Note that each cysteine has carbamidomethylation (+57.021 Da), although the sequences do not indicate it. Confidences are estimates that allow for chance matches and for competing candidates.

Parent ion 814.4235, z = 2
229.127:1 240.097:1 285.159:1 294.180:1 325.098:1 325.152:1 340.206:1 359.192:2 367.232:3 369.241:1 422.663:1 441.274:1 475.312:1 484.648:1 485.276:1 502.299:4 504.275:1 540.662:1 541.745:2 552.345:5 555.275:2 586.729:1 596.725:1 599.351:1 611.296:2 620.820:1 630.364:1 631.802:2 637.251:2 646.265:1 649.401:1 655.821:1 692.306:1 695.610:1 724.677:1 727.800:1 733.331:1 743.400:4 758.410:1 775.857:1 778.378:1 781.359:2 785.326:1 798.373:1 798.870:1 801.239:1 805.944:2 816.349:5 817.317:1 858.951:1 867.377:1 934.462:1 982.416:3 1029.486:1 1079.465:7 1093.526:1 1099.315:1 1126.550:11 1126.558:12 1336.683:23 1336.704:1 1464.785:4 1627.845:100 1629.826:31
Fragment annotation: 485.28: b4-NH3; 502.30: b4; 599.35: b5; 743.40: y7; 1029.49: y10; 1126.55: y11; 1336.68: y13; 1464.79: y14
Candidates, best first:
- YKPLPNGDNPNSAIK - 90%
Error: -2.5 ppm | From protein: Glutamate synthase [NADPH] large chain (gltB, A0A0H3CDU5) | Precursor neutral mass: 1626.832 Da

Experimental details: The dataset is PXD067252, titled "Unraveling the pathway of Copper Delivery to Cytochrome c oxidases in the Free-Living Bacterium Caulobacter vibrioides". Sample origin: Caulobacter vibrioides NA1000. Sample conditions: strain: NA1000; material: whole cells. Proteins were proteolysed with trypsin. Instrument | timsTOF Pro.